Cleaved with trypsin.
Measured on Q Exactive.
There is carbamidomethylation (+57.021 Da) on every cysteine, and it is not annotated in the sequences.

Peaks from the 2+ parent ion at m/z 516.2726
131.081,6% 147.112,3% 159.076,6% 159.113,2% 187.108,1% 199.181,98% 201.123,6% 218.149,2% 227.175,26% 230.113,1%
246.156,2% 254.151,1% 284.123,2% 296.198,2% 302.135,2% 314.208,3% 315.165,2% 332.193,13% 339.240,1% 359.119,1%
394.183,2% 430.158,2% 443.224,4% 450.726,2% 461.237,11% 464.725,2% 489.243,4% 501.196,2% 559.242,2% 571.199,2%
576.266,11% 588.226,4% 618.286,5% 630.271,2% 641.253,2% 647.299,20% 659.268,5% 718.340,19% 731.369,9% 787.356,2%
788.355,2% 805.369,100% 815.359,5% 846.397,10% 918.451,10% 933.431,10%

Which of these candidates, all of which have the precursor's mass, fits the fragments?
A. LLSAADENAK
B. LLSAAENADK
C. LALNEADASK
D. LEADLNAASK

(A)

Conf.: secure, 99%
Interpreted peaks: y8 805.369, a2 199.181, b2 227.175, y6 647.299, y7 718.340, y3 332.193, y5 576.266, y4 461.237, y9 918.451, int. SA 159.076, int. SA-CO 131.081, y2-NH3 201.123, y4-H2O 443.224, y1 147.112, b3 314.208, y3-NH3 315.165, b3-H2O 296.198, y8-NH3 788.355, y8-H2O 787.356, y9-H2O^2+ 450.726, y6-NH3 630.271, y2 218.149, y5-NH3 559.242, int. ADEN 430.158, y8-H2O^2+ 394.183, int. DEN 359.119, int. SAA 230.113